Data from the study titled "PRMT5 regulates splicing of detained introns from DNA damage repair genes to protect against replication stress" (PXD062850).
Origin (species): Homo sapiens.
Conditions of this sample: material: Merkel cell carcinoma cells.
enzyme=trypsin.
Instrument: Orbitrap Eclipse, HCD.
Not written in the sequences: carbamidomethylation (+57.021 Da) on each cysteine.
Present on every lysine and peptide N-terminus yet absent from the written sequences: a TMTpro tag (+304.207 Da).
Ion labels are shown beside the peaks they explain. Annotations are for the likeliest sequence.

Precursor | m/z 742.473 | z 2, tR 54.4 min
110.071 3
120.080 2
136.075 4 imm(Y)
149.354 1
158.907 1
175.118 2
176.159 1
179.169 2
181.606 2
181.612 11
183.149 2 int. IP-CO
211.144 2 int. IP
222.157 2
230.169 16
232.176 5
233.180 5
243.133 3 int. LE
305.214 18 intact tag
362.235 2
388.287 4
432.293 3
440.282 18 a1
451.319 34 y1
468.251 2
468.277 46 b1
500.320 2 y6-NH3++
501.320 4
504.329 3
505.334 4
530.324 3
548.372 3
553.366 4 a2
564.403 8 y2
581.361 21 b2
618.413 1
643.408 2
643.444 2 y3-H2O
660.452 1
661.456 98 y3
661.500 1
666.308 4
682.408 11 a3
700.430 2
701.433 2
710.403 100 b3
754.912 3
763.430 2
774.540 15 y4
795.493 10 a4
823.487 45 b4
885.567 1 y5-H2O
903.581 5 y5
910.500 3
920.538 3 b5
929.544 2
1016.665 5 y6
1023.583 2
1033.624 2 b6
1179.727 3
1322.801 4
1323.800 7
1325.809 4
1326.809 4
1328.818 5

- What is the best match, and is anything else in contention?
  YLEIPLK, 99%

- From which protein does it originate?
  Actin-related protein 8 (ACTR8, Q9H981), residues 219 to 225.